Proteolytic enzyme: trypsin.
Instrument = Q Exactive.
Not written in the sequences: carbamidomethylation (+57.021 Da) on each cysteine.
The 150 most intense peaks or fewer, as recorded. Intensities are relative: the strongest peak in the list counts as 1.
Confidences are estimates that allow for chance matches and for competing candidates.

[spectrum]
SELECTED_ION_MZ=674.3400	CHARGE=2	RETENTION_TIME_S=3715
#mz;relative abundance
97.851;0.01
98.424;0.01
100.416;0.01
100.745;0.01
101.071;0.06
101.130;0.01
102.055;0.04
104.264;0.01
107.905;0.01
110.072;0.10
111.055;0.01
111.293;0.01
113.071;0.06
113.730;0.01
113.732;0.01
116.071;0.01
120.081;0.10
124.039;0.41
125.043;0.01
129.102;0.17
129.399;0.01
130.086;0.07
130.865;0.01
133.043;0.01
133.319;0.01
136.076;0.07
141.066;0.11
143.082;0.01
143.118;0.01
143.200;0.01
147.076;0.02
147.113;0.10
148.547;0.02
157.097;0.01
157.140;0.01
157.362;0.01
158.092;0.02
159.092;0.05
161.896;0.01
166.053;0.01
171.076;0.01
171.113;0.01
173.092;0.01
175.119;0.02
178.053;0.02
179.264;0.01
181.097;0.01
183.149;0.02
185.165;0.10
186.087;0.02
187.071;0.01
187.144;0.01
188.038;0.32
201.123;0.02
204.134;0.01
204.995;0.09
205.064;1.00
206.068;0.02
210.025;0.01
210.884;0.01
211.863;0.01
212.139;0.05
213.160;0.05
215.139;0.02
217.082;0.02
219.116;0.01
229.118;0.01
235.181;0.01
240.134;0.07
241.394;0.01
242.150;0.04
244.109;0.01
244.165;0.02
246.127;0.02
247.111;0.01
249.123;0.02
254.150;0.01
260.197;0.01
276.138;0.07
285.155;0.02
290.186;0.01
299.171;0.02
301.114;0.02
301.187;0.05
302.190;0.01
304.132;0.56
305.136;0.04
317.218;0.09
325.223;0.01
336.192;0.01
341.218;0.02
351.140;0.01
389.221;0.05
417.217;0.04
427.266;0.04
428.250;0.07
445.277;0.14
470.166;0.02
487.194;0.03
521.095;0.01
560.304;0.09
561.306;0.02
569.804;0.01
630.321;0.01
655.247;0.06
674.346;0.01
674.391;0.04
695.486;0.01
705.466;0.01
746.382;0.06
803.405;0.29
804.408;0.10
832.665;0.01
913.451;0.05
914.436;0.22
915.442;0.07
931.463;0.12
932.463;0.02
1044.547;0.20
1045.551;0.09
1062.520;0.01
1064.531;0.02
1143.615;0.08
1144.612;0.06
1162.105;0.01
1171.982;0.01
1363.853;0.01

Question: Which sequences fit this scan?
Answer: {"GM[Oxidation]VIQGWDQGLK": "99%"}

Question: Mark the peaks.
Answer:
m/z 101.071: Q immonium
m/z 129.102: y1-H2O
m/z 130.086: y1-NH3
m/z 141.066: b2-CH4SO
m/z 143.118: internal GL-CO
m/z 147.113: y1
m/z 158.092: internal QG-CO
m/z 159.092: W immonium
m/z 171.113: internal GL
m/z 185.165: internal VI-CO
m/z 186.087: internal QG
m/z 205.064: b2
m/z 206.068: b2 iso1
m/z 213.160: internal VI
m/z 219.116: internal M[Oxidation]V-CO
m/z 240.134: b3-CH4SO
m/z 242.150: internal IQ
m/z 244.109: internal GW
m/z 247.111: internal M[Oxidation]V
m/z 260.197: y2
m/z 276.138: a3
m/z 299.171: internal IQG
m/z 301.114: internal DQG
m/z 304.132: b3
m/z 305.136: b3 iso1
m/z 317.218: y3
m/z 341.218: internal VIQ
m/z 389.221: a4
m/z 417.217: b4
m/z 427.266: y4-H2O
m/z 428.250: y4-NH3
m/z 445.277: y4
m/z 487.194: internal QGWD
m/z 560.304: y5
m/z 561.306: y5 iso1
m/z 746.382: y6
m/z 803.405: y7
m/z 804.408: y7 iso1
m/z 913.451: y8-H2O
m/z 914.436: y8-NH3
m/z 915.442: y8-NH3 iso1
m/z 931.463: y8
m/z 932.463: y8 iso1
m/z 1044.547: y9
m/z 1045.551: y9 iso1
m/z 1143.615: y10
m/z 1144.612: y10 iso1

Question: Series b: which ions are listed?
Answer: b2, b3 and b4.